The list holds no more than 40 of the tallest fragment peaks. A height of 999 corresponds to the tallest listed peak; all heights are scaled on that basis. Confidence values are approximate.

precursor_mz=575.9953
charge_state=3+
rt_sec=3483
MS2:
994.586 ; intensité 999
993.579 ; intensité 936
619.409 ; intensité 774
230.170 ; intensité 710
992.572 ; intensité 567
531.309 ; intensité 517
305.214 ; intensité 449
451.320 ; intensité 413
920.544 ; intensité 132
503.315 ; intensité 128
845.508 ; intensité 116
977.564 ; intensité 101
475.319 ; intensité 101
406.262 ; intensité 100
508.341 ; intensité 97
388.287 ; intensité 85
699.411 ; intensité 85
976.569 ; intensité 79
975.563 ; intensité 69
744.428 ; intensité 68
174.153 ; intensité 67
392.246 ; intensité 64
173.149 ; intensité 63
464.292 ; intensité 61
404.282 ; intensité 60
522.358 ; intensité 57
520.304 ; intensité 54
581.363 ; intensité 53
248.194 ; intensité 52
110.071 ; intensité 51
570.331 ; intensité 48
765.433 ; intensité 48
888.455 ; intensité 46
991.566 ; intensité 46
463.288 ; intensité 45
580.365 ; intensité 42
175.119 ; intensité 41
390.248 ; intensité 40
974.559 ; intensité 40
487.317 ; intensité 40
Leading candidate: [+304.2071]-SQNQGSLAQGK[+304.2071]
Confidence in the match: 90%
Competing matches: n/a
PTMs: a TMTpro tag on the N-terminus and a TMTpro tag on K11; Monoisotopic mass: 1724.9666 Da; Precursor error: -1.5 ppm; Intensity explained: 16%; Backbone bonds with an ion: 4 of 10; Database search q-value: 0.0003; Source protein: Phosphatidylinositide phosphatase SAC2 (INPP5F, Q9Y2H2); Residues: 764-774; Protein's organism: Homo sapiens; Neutral mass: 1724.964 Da; Order taken from the database: N3-Q9
Fragment annotation: {"305.214": "intact tag", "392.246": "b1", "451.320": "y1", "508.341": "y2", "520.304": "b2", "570.331": "precursor-NH3+++", "888.455": "b6-H2O"}

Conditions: The material is from Homo sapiens. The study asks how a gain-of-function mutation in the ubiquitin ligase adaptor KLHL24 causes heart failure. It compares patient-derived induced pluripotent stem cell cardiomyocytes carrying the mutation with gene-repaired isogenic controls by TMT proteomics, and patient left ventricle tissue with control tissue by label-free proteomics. Protease for the digest: trypsin. Fragmentation: HCD; instrument: Orbitrap Exploris 480.